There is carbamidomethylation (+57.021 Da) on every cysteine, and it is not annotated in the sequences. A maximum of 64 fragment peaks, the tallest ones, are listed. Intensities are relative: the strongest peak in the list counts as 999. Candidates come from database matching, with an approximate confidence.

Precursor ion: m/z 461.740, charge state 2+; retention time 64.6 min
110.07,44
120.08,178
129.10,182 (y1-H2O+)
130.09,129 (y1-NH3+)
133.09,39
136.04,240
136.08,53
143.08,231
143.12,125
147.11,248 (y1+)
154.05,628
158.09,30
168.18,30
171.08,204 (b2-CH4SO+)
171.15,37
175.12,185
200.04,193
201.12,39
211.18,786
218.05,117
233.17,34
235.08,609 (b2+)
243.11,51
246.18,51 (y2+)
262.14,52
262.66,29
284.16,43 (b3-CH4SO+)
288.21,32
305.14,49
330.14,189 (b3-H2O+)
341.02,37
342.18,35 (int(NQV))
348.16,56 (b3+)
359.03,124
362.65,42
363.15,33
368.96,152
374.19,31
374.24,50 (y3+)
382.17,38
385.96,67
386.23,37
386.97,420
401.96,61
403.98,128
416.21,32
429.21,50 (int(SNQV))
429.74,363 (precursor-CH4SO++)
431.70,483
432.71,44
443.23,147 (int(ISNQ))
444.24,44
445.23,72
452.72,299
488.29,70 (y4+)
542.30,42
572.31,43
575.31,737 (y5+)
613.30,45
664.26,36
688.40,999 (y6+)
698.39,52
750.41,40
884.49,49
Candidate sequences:
* SM[Oxidation]ISNQVK | 0.99
Modifications: oxidation on M2; Precursor neutral mass: 921.465 Da

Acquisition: Sample origin: Homo sapiens. Protease: trypsin. Fragmentation technique: HCD.